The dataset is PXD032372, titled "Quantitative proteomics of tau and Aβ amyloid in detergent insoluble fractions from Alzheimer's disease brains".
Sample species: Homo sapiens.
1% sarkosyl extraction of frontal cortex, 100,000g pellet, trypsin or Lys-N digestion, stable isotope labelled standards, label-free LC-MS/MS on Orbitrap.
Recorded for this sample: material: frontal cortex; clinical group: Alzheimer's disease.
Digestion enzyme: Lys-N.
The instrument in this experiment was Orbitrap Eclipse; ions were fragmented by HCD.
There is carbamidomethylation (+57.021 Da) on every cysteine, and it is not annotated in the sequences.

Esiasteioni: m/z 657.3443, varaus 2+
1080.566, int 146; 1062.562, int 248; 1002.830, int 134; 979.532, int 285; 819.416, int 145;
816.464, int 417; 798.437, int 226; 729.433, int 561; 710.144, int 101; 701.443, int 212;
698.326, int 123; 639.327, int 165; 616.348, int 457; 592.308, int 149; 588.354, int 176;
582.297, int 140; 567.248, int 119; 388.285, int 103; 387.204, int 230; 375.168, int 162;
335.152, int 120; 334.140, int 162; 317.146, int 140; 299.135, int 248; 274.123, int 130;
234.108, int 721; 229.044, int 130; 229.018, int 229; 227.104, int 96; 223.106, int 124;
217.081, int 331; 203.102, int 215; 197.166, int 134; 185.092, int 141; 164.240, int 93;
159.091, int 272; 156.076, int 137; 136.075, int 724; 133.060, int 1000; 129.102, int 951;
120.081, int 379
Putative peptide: KTCLLISYTTN
Match confidence: very strong
Theoretical neutral mass: 1312.6697 Da; Explained intensity: 60%; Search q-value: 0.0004; Neutral mass: 1312.674 Da; Residues whose order the peaks leave open: K1-L5
Peak labels:
133.060 y(1)
136.075 imm Y
234.108 y(2)
729.433 b(6)
616.348 b(5)
816.464 b(7)
217.081 y(2)-NH3
979.532 b(8)
1062.562 b(9)-H2O
387.204 internal-CLL
203.102 internal-TT
588.354 a(5)
375.168 internal-TCL
1080.566 b(9)
185.092 internal-TT-H2O
317.146 y(3)-H2O
274.123 internal-CL
698.326 y(6)
335.152 y(3)
567.248 y(5)-H2O